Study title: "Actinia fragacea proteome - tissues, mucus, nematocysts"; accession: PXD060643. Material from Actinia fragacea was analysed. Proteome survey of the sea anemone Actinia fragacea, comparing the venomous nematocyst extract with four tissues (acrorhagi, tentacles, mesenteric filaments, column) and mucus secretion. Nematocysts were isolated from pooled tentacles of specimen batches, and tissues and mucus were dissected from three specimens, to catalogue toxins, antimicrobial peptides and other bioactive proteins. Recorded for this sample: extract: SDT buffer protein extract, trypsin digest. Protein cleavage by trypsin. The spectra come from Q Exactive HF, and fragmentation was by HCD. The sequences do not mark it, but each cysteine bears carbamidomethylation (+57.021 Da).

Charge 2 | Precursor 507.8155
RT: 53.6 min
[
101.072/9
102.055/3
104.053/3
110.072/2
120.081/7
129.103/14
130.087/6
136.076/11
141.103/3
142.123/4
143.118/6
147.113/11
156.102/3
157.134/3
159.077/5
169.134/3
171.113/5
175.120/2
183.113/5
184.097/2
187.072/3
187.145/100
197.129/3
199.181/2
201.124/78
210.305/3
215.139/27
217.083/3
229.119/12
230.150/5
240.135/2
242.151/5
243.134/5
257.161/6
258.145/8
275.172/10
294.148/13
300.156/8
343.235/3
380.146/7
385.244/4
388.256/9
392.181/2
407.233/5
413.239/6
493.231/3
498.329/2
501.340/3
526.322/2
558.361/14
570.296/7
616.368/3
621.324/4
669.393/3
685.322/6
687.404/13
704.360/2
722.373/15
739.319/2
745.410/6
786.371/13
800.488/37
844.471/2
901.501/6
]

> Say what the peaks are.
m/z 147.11: y(1)+
m/z 275.17: y(2)+
m/z 388.26: y(3)+
m/z 501.34: y(4)+
m/z 558.36: y(5)+
m/z 687.40: y(6)+
m/z 800.49: y(7)+
m/z 215.14: b(2)+
m/z 129.10: y(1)-H2O+
m/z 130.09: y(1)-NH3+
m/z 257.16: y(2)-H2O+
m/z 258.15: y(2)-NH3+
m/z 669.39: y(6)-H2O+
m/z 197.13: b(2)-H2O+
m/z 187.15: a(2)+
m/z 143.12: internal GL-CO
m/z 159.08: internal EG-CO
m/z 171.11: internal GL
m/z 187.07: internal EG
m/z 242.15: internal LQ
m/z 243.13: internal LE
m/z 300.16: internal LEG
m/z 413.24: internal ILEG
m/z 101.07: immonium Q
m/z 102.06: immonium E

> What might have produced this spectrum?
TILEGLLQK (confidence 99%)

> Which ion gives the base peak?
m/z 187.145 is identified as a(2)+, representing the first 2 residues (TI), charge 1+, minus CO.

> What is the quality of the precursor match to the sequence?
A theoretical m/z of 507.8133 puts the error at +4.3 ppm.